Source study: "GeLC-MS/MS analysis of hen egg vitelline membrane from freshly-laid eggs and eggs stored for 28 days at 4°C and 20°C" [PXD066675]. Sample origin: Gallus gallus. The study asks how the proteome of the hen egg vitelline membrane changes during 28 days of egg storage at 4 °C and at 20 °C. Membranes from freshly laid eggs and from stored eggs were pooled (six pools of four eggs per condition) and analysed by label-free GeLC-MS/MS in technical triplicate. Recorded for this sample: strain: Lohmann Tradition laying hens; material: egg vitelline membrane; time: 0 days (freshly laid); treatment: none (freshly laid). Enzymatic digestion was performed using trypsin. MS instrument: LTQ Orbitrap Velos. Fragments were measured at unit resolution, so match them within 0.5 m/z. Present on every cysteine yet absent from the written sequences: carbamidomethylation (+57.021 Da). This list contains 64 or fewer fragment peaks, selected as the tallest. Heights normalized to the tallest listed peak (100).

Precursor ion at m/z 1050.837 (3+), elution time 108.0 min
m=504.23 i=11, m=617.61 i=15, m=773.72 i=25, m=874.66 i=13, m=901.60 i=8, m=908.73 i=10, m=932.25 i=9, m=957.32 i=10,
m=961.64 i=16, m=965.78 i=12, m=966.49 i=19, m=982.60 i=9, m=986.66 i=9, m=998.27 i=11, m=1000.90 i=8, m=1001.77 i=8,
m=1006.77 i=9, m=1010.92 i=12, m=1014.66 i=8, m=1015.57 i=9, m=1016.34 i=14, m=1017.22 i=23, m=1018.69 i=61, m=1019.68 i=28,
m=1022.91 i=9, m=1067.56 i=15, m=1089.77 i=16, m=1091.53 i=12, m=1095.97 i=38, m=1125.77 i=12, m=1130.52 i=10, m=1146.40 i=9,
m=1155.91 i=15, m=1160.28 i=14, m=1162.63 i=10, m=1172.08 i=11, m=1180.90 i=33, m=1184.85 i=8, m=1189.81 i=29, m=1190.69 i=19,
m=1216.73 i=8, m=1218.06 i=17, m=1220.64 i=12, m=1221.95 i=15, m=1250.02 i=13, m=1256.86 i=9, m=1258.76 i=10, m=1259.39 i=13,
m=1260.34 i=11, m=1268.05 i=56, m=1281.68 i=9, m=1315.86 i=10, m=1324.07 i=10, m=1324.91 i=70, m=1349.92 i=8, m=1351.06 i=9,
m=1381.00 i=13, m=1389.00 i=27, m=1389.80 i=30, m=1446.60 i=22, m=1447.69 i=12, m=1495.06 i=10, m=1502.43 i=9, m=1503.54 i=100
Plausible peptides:
#1 ISQAVHGAFM(+15.99)ELSEDGIEMAGSTGVIEDIK (fairly high, 90%)
PTMs: oxidation on M10
Elemental formula: C134H216N34O49S2
Bond coverage: 10 of 29
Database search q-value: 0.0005
Order not fixed by the main ion series: I1-E11, L12-I17, E18-M19, G24-V25, I26-E27, I29-K30
Fragment annotation:
ion	m/z
y(5)	617.61
y(7)	773.72
y(8)	874.66
y(9)	961.64
y(10)	1018.69
y(11)	1089.77
y(13)	1349.92
y(19)^2	982.60
b(17)^2	901.60
b(21)^2	1095.97
b(23)^2	1189.81
b(25)^2	1268.05
b(27)^2	1389.00
b(28)^2	1446.60
b(23)-H2O^2	1180.90
y(12) or y(23)-H2O^2	1220.64
y(10) iso1	1019.68